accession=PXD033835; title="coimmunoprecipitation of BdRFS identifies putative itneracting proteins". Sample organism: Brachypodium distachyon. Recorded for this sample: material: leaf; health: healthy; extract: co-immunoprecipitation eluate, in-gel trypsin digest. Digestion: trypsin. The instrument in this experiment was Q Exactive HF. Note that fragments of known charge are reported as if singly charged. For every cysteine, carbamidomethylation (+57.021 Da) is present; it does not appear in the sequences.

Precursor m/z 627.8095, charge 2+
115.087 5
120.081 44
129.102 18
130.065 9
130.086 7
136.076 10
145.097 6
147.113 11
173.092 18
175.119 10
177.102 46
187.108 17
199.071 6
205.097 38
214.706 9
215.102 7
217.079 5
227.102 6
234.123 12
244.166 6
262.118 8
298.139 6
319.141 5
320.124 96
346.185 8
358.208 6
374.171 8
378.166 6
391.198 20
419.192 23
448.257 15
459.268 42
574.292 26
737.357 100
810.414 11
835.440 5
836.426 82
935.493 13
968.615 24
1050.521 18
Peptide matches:
* GFDVVYDINGR: 99%
Calculated monoisotopic mass: 1253.6041 Da
Precursor error: +0.3 ppm
Explained intensity: 75%
Bond coverage: 8 of 10
Protein: NAD-dependent epimerase/dehydratase domain-containing protein (LOC100821428, I1IIN2)
Protein positions: 130-140
Taxon: Brachypodium distachyon
Measured neutral mass: 1253.604 Da
Marked peaks:
- 737.357: y6
- 320.124: b3
- 836.426: y7
- 177.102: a2
- 120.081: imm(F)
- 459.268: y4
- 205.097: b2
- 574.292: y5
- 419.192: b4
- 391.198: a4
- 1050.521: y9
- 187.108: internal DV-28
- 935.493: y8
- 136.076: imm(Y)
- 175.119: y1
- 346.185: y3
- 215.102: internal DV
- 378.166: internal VYD